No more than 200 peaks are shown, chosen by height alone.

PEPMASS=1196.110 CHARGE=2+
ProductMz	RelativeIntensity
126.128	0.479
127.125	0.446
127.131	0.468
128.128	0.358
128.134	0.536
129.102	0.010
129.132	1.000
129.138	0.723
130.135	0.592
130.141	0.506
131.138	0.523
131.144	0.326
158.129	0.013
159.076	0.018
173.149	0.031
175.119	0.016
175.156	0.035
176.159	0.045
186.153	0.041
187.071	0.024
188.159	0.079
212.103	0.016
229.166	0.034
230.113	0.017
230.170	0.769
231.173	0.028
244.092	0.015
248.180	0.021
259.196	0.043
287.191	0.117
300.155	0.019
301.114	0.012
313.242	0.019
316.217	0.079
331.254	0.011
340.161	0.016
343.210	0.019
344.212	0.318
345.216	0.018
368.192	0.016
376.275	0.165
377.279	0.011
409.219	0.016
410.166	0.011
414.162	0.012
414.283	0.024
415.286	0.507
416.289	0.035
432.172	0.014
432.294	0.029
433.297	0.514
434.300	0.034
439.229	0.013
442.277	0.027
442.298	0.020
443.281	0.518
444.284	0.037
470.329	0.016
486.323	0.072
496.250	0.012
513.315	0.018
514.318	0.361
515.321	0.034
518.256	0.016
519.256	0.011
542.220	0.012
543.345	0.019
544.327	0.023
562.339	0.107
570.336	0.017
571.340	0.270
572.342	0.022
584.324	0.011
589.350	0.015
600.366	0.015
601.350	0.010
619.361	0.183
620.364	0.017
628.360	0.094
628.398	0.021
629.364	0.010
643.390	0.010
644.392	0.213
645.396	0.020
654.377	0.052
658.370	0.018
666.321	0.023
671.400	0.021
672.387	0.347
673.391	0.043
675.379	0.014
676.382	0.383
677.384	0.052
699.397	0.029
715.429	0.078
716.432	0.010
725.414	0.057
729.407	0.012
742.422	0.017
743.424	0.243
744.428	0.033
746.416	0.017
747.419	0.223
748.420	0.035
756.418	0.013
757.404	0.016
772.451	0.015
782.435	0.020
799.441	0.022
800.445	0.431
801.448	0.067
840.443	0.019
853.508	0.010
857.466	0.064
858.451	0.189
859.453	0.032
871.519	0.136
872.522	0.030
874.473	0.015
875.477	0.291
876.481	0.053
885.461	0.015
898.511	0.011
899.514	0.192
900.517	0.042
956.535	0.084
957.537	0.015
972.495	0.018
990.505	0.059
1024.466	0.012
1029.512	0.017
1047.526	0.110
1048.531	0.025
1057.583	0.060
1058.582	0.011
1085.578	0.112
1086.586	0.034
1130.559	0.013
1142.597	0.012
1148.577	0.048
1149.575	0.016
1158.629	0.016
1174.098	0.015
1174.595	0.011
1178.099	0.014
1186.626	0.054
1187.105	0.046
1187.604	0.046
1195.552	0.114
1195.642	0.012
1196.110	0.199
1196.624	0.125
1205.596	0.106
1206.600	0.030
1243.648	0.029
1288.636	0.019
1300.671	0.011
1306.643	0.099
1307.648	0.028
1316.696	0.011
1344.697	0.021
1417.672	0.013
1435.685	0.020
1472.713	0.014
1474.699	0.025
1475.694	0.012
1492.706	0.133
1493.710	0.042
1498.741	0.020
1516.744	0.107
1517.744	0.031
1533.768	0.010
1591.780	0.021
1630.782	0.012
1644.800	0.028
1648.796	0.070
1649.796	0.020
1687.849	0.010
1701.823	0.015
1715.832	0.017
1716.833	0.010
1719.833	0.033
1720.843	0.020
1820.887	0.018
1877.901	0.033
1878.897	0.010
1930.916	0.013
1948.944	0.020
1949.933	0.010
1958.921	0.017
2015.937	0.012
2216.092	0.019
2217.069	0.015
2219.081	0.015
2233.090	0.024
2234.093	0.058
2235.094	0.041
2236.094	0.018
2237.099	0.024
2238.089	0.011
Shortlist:
1) [+229.1629]-GGVAGTAGVGETGTGDQAGGEGK[+229.1629] - almost certain
Mods: a TMT 6/10/11-plex tag on the N-terminus and a TMT 6/10/11-plex tag on K23
Monoisotopic mass: 2390.2079 Da
Share of listed intensity explained: 90%
Backbone bonds with an ion: 22 of 22
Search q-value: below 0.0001
Protein match: Myozenin 1 (MYOZ1, F6YGN8)
Location: 143-165
Protein's organism: Equus caballus
Neutral mass: 2390.205 Da
Order not fixed by the main ion series: none
Annotation: 126.128 [tag reporter], 127.125 [tag reporter], 127.131 [tag reporter], 128.128 [tag reporter], 128.134 [tag reporter], 129.132 [tag reporter], 129.138 [tag reporter], 130.135 [tag reporter], 130.141 [tag reporter], 131.138 [tag reporter], 131.144 [tag reporter], 159.076 [internal-GT], 187.071 [internal-GE], 212.103 [internal-AGT-H2O], 230.113 [internal-AGT], 230.170 [intact tag], 231.173 [intact tag isotope], 244.092 [internal-DQ], 259.196 [a1+], 287.191 [b1+], 301.114 [internal-GDQ], 316.217 [a2+], 344.212 [b2+], 345.216 [b2+ isotope], 376.275 [y1+], 377.279 [y1+ isotope], 415.286 [a3+], 416.289 [a3+ isotope], 433.297 [y2+], 434.300 [y2+ isotope], 443.281 [b3+], 444.284 [b3+ isotope], 486.323 [a4+], 514.318 [b4+], 515.321 [b4+ isotope], 543.345 [a5+], 544.327 [y3-H2O+], 562.339 [y3+], 571.340 [b5+], 572.342 [b5+ isotope], 601.350 [y4-H2O+], 619.361 [y4+], 620.364 [y4+ isotope], 644.392 [a6+], 645.396 [a6+ isotope], 654.377 [b6-H2O+], 658.370 [y5-H2O+], 672.387 [b6+], 673.391 [b6+ isotope], 676.382 [y5+], 677.384 [y5+ isotope], 715.429 [a7+], 716.432 [a7+ isotope], 725.414 [b7-H2O+], 729.407 [y6-H2O+], 743.424 [b7+], 744.428 [b7+ isotope], 747.419 [y6+], 748.420 [y6+ isotope], 772.451 [a8+], 782.435 [b8-H2O+], 800.445 [b8+], 801.448 [b8+ isotope], 857.466 [y7-H2O+], 858.451 [y7-NH3+], 859.453 [y7-NH3+ isotope], 871.519 [a9+], 872.522 [a9+ isotope], 875.477 [y7+], 876.481 [y7+ isotope], 899.514 [b9+], 900.517 [b9+ isotope], 956.535 [b10+], 957.537 [b10+ isotope], 972.495 [y8-H2O+], 990.505 [y8+], 1029.512 [y9-H2O+], 1047.526 [y9+], 1048.531 [y9+ isotope], 1057.583 [a11+], 1058.582 [a11+ isotope], 1085.578 [b11+], 1086.586 [b11+ isotope], 1130.559 [y10-H2O+], 1148.577 [y10+], 1149.575 [y10+ isotope], 1158.629 [a12+], 1186.626 [b12+], 1187.105 [p-H2O++], 1187.604 [p-H2O++ isotope], 1196.110 [p++], 1205.596 [y11+], 1206.600 [y11+ isotope], 1243.648 [b13+], 1288.636 [y12-H2O+], 1306.643 [y12+], 1307.648 [y12+ isotope], 1316.696 [a14+], 1344.697 [b14+], 1417.672 [y13-H2O+], 1435.685 [y13+], 1474.699 [y14-H2O+], 1475.694 [y14-H2O+ isotope], 1492.706 [y14+], 1493.710 [y14+ isotope], 1498.741 [b16-H2O+], 1516.744 [b16+], 1517.744 [b16+ isotope], 1591.780 [y15+], 1630.782 [y16-H2O+], 1644.800 [b17+], 1648.796 [y16+], 1649.796 [y16+ isotope], 1687.849 [a18+], 1701.823 [y17-H2O+], 1715.832 [b18+], 1716.833 [b18+ isotope], 1719.833 [y17+], 1720.843 [y17+ isotope], 1820.887 [y18+], 1877.901 [y19+], 1878.897 [y19+ isotope], 1930.916 [y20-H2O+], 1948.944 [y20+], 1949.933 [y20+ isotope], 1958.921 [b21+], 2015.937 [b22+]

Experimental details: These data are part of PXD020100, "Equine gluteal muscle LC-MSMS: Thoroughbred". The sample analysed here came from Equus caballus. Conditions of this sample: strain: Thoroughbred; material: gluteus medius muscle; mixed groups: 5 RER-susceptible and 5 control horses in one TMT11 multiplex. enzyme=trypsin. Acquired on Q Exactive HF.